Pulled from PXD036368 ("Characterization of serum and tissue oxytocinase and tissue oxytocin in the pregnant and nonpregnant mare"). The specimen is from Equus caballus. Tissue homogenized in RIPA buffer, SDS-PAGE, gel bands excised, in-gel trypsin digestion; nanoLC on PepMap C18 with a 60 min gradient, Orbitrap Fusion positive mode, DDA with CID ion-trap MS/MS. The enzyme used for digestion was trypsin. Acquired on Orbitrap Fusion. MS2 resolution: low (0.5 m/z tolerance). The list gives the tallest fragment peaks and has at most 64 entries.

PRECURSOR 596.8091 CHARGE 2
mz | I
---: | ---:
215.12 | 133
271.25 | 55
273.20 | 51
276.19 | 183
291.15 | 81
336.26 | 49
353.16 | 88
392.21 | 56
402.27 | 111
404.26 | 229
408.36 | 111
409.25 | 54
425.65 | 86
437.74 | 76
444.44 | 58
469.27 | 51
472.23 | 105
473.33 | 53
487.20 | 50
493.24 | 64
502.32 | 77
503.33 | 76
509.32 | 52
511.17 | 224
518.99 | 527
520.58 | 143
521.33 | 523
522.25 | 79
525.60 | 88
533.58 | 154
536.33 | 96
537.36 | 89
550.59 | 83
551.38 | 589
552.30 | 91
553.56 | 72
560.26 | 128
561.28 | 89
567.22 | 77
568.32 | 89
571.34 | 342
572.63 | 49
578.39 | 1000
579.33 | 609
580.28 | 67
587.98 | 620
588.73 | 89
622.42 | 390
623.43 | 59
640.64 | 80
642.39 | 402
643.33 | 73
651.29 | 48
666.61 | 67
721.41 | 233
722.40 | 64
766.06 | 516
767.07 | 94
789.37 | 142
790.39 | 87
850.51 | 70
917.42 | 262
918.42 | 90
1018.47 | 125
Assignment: GVWEVAFQTR
Confidence in the match: 0.99
Next best: n/a
Modifications: none; Elemental formula: C55H81N15O15; Calculated monoisotopic mass: 1191.6037 Da; Error: -0.0 ppm; Explained intensity: 46%; Backbone bonds with an ion: 9 of 9; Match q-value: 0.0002; Residues the ladder does not order: none
Assignments:
587.98,precursor-H2O²⁺
551.38,y4
518.99,y8²⁺
642.39,b6
622.42,y5
571.34,b5
917.42,b8
721.41,y6
404.26,y3
276.19,y2
789.37,b7
1018.47,b9
472.23,b4
552.30,y4 isotope
918.42,b8 isotope
568.32,y9²⁺
790.39,b7 isotope
425.65,y7²⁺
643.33,b6 isotope
850.51,y7
722.40,y6 isotope
623.43,y5 isotope